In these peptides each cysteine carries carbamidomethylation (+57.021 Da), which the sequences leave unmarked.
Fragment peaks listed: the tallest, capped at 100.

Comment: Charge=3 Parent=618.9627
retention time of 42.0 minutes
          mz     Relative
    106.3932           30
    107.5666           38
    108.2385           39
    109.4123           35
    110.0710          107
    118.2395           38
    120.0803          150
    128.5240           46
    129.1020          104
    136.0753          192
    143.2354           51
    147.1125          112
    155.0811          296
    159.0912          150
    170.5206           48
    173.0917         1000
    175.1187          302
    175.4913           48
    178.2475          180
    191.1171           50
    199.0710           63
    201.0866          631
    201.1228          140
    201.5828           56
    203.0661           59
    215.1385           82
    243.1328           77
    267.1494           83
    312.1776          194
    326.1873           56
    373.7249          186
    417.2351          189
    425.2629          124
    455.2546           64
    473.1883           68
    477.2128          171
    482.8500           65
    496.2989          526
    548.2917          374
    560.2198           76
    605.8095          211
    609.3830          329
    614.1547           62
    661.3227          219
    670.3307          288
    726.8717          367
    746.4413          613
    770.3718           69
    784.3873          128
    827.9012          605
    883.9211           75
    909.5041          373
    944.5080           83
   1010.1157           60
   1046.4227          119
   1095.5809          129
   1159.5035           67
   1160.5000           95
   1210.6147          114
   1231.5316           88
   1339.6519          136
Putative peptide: AESDIEDWYHIAIHR
Confidence: high, 99%
Modifications: none; Calculated mass: 1853.8697 Da; Matched intensity: 73%; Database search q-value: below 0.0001; Protein match: Fructose-1,6-bisphosphatase class 3 (fbp, A0A2D3L4N5); Taxon: Prevotella intermedia; Precursor neutral mass: 1853.866 Da
Identified fragments: 110.0710 [imm H], 136.0753 [imm Y], 159.0912 [imm W], 173.0917 [a2], 175.1187 [y1], 201.0866 [b2], 203.0661 [internal SD], 215.1385 [internal IE-CO], 243.1328 [internal IE], 312.1776 [y2], 373.7249 [y6++], 425.2629 [y3], 455.2546 [y7++], 473.1883 [internal DIED], 496.2989 [y4], 548.2917 [y8++], 605.8095 [y9++], 609.3830 [y5], 661.3227 [y10-H2O++], 670.3307 [y10++], 726.8717 [y11++], 746.4413 [y6], 784.3873 [y12++], 827.9012 [y13++], 909.5041 [y7], 1095.5809 [y8], 1210.6147 [y9], 1339.6519 [y10]

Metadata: This one is from Prevotella intermedia ATCC 25611 = DSM 20706. Sample conditions: strain: ATCC 25611. The protease used was trypsin. The experiment used Orbitrap Fusion Lumos as its mass spectrometer.